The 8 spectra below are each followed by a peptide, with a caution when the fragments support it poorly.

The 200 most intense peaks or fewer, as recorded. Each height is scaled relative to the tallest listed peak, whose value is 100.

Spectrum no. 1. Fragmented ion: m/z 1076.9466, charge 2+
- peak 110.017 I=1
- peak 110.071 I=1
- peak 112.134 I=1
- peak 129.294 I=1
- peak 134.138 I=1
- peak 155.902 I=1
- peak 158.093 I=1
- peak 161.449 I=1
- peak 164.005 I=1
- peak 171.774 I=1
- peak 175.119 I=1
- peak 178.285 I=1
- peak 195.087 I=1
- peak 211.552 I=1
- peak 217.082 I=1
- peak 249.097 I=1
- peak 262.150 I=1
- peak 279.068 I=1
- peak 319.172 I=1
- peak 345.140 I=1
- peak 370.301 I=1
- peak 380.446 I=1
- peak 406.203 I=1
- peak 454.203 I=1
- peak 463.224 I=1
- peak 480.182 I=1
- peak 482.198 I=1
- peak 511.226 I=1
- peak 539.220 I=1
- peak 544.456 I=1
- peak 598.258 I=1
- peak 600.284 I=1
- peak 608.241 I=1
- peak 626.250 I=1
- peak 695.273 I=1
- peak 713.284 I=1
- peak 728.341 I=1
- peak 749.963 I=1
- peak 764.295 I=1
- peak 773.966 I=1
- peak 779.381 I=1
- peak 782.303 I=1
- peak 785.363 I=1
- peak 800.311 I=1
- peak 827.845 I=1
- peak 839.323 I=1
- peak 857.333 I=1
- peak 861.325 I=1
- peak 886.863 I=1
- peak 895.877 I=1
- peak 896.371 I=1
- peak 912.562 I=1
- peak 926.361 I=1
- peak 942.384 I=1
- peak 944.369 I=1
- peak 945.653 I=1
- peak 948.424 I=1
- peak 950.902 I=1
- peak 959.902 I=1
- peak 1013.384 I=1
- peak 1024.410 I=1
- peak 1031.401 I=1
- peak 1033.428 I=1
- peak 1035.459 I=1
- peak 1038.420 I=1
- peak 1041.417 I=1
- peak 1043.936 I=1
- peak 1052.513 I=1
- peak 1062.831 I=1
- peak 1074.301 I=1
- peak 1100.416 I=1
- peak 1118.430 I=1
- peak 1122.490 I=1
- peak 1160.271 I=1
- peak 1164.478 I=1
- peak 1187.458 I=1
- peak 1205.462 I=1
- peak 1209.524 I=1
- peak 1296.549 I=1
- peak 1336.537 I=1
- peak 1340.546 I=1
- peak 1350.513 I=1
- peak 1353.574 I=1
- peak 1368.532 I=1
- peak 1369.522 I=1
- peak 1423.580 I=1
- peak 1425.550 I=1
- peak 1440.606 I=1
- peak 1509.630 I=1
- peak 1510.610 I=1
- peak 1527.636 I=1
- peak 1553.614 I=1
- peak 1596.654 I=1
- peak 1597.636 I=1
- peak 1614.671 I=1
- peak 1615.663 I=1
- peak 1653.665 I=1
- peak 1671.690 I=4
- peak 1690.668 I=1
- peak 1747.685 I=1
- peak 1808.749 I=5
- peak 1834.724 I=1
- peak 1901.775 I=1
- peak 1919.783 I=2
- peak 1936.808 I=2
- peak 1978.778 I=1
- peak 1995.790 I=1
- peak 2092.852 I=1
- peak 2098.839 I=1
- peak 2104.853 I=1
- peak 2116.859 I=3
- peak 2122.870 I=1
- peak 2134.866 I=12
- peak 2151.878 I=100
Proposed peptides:
- SEQHGSSSGSSSSYGQHGSGSR (0.90)
Precursor error: -0.7 ppm | Explained intensity: 23% | Cleavages seen: 21 of 21 | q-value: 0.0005 | Observed mass: 2151.879 Da
Assignments: 110.07 H immonium | 158.09 y1-NH3 | 175.12 y1 | 217.08 b2 | 262.15 y2 | 319.17 y3 | 345.14 b3 | 406.20 y4 | 454.20 a4 | 463.22 y5 | 482.20 b4 | 511.23 a5 | 539.22 b5 | 598.26 a6 | 600.28 y6 | 608.24 b6-H2O | 626.25 b6 | 695.27 b7-H2O | 713.28 b7 | 728.34 y7 | 782.30 b8-H2O | 785.36 y8 | 800.31 b8 | 839.32 b9-H2O | 857.33 b9 | 895.88 y19-H2O^2 | 896.37 y19-H2O^2 M+1 | 926.36 b10-H2O | 944.37 b10 | 948.42 y9 | 959.90 y20-H2O^2 | 1013.38 b11-H2O | 1031.40 b11 | 1033.43 y21^2 | 1035.46 y10 | 1100.42 b12-H2O | 1118.43 b12 | 1122.49 y11 | 1187.46 b13-H2O | 1205.46 b13 | 1209.52 y12 | 1296.55 y13 | 1336.54 y14-NH3 | 1350.51 b14-H2O | 1353.57 y14 | 1368.53 b14 | 1423.58 y15-NH3 | 1425.55 b15 | 1440.61 y15 | 1509.63 y16-H2O | 1510.61 y16-NH3 | 1527.64 y16 | 1553.61 b16 | 1596.65 y17-H2O | 1597.64 y17-NH3 | 1614.67 y17 | 1615.66 y17 M+1 | 1671.69 y18 | 1690.67 b17 | 1747.69 b18 | 1808.75 y19 | 1834.72 b19 | 1919.78 y20-NH3 | 1936.81 y20 | 1978.78 b21

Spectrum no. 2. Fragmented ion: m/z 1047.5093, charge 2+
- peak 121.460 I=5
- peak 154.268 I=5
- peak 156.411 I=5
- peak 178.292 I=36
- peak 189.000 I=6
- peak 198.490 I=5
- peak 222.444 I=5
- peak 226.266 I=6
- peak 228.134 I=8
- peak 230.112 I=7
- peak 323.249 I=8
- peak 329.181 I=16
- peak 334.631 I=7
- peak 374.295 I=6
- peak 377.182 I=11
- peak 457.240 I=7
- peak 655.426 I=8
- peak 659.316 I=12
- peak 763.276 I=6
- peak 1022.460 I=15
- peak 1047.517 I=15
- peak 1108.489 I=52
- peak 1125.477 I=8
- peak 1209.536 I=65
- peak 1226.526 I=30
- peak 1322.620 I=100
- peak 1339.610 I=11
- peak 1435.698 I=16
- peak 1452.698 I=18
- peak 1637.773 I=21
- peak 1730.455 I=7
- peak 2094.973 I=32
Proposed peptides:
- QKAEMALLVMDEEEDSKK (0.60)
- other (0.40)
Observed mass: 2093.004 Da
Assignments: 329.18 int(KAE) | 457.24 b4 | 659.32 b6 | 1209.54 y10 | 1322.62 y11 | 1435.70 y12 | 1637.77 y14

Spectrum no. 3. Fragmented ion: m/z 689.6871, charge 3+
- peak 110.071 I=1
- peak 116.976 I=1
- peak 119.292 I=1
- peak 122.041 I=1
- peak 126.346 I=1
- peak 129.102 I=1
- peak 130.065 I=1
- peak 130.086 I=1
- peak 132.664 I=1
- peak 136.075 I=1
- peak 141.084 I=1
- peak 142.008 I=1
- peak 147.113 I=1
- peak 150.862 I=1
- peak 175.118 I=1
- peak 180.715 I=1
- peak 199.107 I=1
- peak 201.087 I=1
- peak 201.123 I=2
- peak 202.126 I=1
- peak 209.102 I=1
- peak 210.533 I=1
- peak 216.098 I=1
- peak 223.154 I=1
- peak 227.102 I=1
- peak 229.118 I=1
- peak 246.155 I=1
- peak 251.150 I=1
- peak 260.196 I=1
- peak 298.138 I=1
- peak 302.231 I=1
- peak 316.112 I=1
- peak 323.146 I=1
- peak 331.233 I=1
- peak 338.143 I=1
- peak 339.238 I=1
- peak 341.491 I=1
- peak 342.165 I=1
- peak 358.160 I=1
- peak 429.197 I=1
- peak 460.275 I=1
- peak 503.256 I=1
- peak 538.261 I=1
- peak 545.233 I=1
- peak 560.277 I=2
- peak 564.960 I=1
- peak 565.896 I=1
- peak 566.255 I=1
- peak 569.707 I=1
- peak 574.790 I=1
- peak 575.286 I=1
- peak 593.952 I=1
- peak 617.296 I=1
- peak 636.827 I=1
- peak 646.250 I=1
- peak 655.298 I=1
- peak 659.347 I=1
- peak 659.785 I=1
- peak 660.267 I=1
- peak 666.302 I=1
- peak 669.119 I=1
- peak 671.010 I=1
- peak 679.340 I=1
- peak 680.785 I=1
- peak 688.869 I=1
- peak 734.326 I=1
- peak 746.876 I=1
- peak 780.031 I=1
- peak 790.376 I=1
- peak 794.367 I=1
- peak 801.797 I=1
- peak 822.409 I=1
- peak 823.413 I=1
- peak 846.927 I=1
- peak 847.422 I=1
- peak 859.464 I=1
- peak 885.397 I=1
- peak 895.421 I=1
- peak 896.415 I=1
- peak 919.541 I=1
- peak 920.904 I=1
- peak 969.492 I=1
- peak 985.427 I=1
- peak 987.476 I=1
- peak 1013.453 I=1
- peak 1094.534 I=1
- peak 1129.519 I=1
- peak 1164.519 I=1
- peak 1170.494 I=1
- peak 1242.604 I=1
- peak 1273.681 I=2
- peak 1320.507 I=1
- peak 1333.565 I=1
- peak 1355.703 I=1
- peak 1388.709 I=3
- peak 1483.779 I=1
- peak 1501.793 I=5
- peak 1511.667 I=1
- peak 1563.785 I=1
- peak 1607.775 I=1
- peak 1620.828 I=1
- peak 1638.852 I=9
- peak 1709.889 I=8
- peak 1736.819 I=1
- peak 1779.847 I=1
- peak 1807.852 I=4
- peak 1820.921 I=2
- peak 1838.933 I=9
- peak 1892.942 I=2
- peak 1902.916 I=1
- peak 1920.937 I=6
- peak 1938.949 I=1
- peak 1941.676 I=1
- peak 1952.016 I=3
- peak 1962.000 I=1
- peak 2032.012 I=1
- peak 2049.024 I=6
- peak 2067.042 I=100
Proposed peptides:
- DLEAHIDTANKNREEAIK (0.99)
Precursor error: +0.1 ppm | Explained intensity: 90% | Cleavages seen: 13 of 17 | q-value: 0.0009 | Observed mass: 2066.039 Da
Assignments: 110.07 H immonium | 129.10 y1-H2O | 130.09 y1-NH3 | 147.11 y1 | 201.12 a2 | 202.13 a2 M+1 | 229.12 b2 | 260.20 y2 | 331.23 y3 | 338.14 int(EAH) | 358.16 b3 | 429.20 b4 | 460.28 y4 | 538.26 a5 | 566.26 b5 | 679.34 b6 | 794.37 b7 | 846.93 y15-NH3^2 | 847.42 y15-NH3^2 M+1 | 859.46 y7 | 895.42 b8 | 1273.68 y11 | 1388.71 y12 | 1483.78 y13-H2O | 1501.79 y13 | 1607.78 b14 | 1620.83 y14-H2O | 1638.85 y14 | 1709.89 y15 | 1736.82 b15 | 1779.85 a16 | 1807.85 b16 | 1820.92 y16-H2O | 1838.93 y16 | 1892.94 a17 | 1902.92 b17-H2O | 1920.94 b17 | 1952.02 y17 | 2067.04 prec

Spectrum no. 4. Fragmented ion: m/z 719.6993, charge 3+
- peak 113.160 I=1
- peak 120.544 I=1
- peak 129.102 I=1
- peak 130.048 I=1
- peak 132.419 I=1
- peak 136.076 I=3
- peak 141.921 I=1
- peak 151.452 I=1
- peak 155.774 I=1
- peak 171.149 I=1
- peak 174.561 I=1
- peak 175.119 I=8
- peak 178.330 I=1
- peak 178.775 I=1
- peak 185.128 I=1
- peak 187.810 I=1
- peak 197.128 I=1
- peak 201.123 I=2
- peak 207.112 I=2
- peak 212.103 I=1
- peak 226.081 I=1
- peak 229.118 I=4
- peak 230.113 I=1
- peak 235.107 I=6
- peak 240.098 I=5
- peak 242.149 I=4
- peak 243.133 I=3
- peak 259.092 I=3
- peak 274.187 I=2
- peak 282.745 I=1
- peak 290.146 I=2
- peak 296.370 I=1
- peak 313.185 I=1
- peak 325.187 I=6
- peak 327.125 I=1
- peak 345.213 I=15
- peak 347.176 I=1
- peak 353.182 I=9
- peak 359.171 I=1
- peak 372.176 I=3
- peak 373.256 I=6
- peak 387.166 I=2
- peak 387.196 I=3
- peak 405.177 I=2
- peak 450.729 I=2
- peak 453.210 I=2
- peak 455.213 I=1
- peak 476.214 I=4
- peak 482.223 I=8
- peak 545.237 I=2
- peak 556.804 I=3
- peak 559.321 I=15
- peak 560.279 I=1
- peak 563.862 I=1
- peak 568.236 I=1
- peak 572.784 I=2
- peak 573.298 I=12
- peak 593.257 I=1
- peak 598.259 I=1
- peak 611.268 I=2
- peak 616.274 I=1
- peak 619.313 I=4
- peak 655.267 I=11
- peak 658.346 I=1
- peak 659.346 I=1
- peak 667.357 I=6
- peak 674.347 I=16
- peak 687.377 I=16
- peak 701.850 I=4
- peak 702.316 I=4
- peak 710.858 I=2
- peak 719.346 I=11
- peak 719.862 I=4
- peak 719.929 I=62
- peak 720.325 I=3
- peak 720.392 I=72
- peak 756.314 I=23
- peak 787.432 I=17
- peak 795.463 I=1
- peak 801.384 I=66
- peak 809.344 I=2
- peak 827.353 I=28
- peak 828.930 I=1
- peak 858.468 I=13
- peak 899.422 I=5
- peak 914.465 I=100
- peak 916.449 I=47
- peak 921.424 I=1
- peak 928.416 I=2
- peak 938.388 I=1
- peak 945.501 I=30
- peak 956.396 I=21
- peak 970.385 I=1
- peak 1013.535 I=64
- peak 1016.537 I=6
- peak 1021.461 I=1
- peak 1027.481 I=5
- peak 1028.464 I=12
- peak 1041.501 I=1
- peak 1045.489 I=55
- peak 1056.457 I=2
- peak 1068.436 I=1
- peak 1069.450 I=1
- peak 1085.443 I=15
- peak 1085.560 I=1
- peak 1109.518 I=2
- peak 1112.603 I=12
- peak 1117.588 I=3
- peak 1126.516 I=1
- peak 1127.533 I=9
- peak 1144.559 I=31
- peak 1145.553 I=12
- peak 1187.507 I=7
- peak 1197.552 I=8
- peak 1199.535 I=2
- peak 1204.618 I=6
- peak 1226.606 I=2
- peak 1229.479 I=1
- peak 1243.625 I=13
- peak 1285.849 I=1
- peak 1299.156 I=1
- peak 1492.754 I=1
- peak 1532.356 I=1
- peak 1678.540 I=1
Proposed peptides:
- M(ox)AKPEEVLVVENDQGEVVR (0.98)
Precursor error: -1.0 ppm | Explained intensity: 49% | Cleavages seen: 12 of 18 | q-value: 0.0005 | Observed mass: 2156.076 Da
Assignments: 175.12 y1 | 201.12 int(EV-CO) | 229.12 int(EV) | 259.09 int(EE) | 274.19 y2 | 347.18 b3 | 373.26 y3 | 455.21 int(PEEV) | 556.80 b10^2 | 559.32 y5 | 572.78 y10^2 | 687.38 y6 | 702.32 b6 | 801.38 b7 | 899.42 y8-NH3 | 914.47 b8 | 916.45 y8 | 1013.54 b9 | 1027.48 y9-H2O | 1028.46 y9-NH3 | 1045.49 y9 | 1112.60 b10 | 1127.53 y10-NH3 | 1144.56 y10 | 1145.55 y10 M+1 | 1226.61 y11-NH3 | 1243.63 y11

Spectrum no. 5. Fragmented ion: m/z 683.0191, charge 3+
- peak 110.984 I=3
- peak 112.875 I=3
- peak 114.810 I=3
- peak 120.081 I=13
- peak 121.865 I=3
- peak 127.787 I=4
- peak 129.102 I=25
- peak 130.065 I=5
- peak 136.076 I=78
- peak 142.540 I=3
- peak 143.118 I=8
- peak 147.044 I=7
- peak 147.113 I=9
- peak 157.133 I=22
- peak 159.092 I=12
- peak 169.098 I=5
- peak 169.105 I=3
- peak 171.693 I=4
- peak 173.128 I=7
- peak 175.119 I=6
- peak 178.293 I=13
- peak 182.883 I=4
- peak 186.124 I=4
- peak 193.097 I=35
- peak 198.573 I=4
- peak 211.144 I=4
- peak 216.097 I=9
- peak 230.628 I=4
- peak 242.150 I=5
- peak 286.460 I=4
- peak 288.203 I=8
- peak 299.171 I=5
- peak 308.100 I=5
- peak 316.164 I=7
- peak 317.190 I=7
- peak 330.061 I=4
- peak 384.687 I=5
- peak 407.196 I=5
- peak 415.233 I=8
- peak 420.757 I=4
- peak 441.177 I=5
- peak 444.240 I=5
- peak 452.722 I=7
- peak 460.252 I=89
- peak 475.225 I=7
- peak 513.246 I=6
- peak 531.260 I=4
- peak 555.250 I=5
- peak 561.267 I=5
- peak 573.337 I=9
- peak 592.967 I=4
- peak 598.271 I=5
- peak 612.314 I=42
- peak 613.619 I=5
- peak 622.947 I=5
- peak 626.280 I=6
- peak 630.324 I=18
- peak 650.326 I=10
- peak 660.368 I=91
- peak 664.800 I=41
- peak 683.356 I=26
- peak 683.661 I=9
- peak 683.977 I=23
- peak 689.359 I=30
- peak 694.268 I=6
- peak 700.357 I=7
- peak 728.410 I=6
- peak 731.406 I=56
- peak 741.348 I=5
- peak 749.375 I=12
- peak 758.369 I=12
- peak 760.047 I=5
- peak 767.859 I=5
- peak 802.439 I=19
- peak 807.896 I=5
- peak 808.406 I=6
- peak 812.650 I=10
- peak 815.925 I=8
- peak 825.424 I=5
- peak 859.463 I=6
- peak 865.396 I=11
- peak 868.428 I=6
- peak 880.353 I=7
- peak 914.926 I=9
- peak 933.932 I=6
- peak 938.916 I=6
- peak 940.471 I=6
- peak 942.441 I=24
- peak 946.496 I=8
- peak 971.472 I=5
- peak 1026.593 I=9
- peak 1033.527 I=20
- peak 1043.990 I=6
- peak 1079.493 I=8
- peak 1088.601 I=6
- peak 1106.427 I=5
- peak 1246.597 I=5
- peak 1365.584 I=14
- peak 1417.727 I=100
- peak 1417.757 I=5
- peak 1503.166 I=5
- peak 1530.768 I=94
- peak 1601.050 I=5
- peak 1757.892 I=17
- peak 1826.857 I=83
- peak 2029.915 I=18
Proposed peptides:
- GGTPAFVPSSLSSQASLPTSR (0.99)
Precursor error: -1.3 ppm | Explained intensity: 34% | Cleavages seen: 11 of 20 | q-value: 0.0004 | Observed mass: 2046.035 Da
Assignments: 120.08 F immonium | 175.12 y1 | 216.10 b3 | 230.63 y4^2 | 316.16 int(PAF) | 415.23 int(PAFV) | 460.25 y4 | 513.25 b6-H2O | 531.26 b6 | 573.34 y5 | 612.31 b7-H2O | 630.32 b7 | 660.37 y6 | 700.36 y14-H2O^2 | 731.41 y7 | 859.46 y8 | 946.50 y9 | 1033.53 y10 | 1417.73 y14

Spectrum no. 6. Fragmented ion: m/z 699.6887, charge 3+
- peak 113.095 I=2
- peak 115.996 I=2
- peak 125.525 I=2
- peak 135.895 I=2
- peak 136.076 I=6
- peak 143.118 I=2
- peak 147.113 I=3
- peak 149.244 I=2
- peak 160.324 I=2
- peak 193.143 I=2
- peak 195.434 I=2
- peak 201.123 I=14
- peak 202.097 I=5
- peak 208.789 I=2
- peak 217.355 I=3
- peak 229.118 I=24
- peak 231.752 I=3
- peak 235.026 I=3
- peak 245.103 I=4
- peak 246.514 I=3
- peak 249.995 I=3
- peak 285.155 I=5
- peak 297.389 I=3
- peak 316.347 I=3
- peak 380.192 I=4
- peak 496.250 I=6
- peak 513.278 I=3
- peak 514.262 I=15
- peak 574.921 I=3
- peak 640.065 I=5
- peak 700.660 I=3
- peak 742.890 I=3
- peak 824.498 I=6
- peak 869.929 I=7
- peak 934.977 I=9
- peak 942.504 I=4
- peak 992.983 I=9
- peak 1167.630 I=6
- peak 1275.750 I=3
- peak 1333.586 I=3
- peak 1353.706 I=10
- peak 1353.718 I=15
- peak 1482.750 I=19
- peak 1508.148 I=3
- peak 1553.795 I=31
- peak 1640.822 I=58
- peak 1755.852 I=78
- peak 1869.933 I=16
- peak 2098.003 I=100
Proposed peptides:
- LDLDSAEWDDIHVVTGALK (0.99)
Precursor error: +0.8 ppm | Explained intensity: 50% | Cleavages seen: 9 of 18 | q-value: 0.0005 | Observed mass: 2096.044 Da
Assignments: 147.11 y1 | 201.12 a2 | 229.12 b2 | 824.50 y8 | 934.98 y17^2 | 1167.63 y11 | 1353.72 y12 | 1482.75 y13 | 1553.80 y14 | 1640.82 y15 | 1755.85 y16

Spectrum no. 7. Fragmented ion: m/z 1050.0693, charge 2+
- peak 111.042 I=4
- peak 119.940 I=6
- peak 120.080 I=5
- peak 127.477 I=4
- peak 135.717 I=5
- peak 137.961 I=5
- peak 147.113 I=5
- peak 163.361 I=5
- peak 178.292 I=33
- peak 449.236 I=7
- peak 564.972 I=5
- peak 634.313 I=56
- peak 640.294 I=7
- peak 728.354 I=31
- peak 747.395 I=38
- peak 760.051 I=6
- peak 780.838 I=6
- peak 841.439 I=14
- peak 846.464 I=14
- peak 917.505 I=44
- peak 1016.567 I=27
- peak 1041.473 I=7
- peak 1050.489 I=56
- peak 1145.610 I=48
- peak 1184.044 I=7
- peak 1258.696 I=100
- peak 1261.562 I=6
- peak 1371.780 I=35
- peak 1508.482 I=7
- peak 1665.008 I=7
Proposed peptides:
- AISAAENAILEVAVIGQSGTGK (0.90)
Precursor error: -1.4 ppm | Explained intensity: 71% | Cleavages seen: 10 of 21 | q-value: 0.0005 | Observed mass: 2098.124 Da
Assignments: 147.11 y1 | 449.24 y5 | 634.31 y7 | 640.29 b7-NH3 | 728.35 b8 | 747.40 y8 | 841.44 b9 | 846.46 y9 | 917.51 y10 | 1016.57 y11 | 1145.61 y12 | 1258.70 y13 | 1371.78 y14

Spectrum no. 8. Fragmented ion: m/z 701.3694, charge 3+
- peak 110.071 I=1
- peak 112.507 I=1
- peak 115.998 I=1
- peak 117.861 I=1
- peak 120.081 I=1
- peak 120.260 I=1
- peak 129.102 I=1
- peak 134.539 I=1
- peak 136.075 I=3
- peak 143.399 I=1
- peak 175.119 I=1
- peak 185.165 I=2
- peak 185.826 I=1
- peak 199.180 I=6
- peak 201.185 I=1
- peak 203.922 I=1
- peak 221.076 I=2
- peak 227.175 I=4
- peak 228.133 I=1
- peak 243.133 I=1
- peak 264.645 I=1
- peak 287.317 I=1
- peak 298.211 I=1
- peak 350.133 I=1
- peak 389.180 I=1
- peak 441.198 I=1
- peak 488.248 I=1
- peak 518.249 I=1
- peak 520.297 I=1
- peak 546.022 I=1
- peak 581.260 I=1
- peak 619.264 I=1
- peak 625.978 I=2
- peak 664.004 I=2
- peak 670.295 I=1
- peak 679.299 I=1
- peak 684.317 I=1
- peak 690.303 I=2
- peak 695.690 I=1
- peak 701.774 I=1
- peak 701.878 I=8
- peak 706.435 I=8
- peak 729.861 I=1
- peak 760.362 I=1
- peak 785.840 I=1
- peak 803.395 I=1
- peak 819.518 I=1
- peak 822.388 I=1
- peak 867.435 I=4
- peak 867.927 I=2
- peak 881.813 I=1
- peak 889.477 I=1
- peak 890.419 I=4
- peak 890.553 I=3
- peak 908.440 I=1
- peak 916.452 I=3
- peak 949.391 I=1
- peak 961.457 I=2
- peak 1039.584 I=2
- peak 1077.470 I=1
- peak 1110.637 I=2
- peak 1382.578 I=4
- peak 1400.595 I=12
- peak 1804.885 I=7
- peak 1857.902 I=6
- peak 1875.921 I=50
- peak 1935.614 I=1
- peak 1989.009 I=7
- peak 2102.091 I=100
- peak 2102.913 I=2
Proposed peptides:
- LLAALLQTRSWWSGC(cam)PSR (0.60)
- other (0.40)
Observed mass: 2101.086 Da
Assignments: 175.12 y1 | 199.18 a2 | 227.18 b2 | 298.21 b3 | 625.98 y16^3 | 695.69 prec-NH3^3 | 867.44 y14^2 | 1804.89 y15 | 1857.90 y16-H2O | 1875.92 y16 | 1989.01 y17 | 2102.09 prec

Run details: Sampled organism(s): Mus musculus. The peptides come from proteins digested with trypsin. Note that the instrument was Orbitrap Fusion Lumos. Multiply charged fragments may be listed at their singly charged m/z, since the data were charge-deconvoluted.